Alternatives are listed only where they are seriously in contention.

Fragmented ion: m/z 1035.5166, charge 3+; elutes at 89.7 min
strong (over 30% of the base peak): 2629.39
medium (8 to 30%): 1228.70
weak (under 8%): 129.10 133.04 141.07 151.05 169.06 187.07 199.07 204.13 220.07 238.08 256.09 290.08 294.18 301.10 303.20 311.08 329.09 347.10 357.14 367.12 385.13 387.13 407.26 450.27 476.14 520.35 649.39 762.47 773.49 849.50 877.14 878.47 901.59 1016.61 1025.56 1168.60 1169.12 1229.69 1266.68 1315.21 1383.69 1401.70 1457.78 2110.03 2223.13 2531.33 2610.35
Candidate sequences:
* (ac)-GSC(cam)EPPVLLELSYC(cam)GTAPDDKPILFVGK | 0.85
Formula: C139H218N32O44S2
Calculated mass: 3103.5246 Da
Error: +1.1 ppm
Bond coverage: 15 of 27
Neutral mass: 3103.528 Da
Fragment ions: y1-H2O at 129.10, Imm-C(cam) at 133.04, b2-H2O at 169.06, b2 at 187.07, y2 at 204.13, internal-C(cam)E at 290.08, internal-PPV at 294.18, y3 at 303.20, b3-H2O at 329.09, b3 at 347.10, internal-C(cam)EP at 387.13, internal-PPVL at 407.26, y4 at 450.27, b4 at 476.14, internal-PPVLL at 520.35, internal-PPVLLE at 649.39, y7 at 773.49, y8 at 901.59, y9 at 1016.61, y21++ at 1168.60, y11 at 1228.70, y23++ at 1266.68, y24++ at 1315.21, b25++ at 1401.70, y14 at 1457.78, y19 at 2110.03, y20 at 2223.13, y24 at 2629.39

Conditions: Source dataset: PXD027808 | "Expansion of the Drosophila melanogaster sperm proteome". Taxonomy: Drosophila melanogaster. Conditions of this sample: strain: w1118; material: sperm from seminal vesicles; time: 7 days old; medium: cornmeal medium. Proteins were subjected to digestion with trypsin. The mass spectrometer was Q Exactive.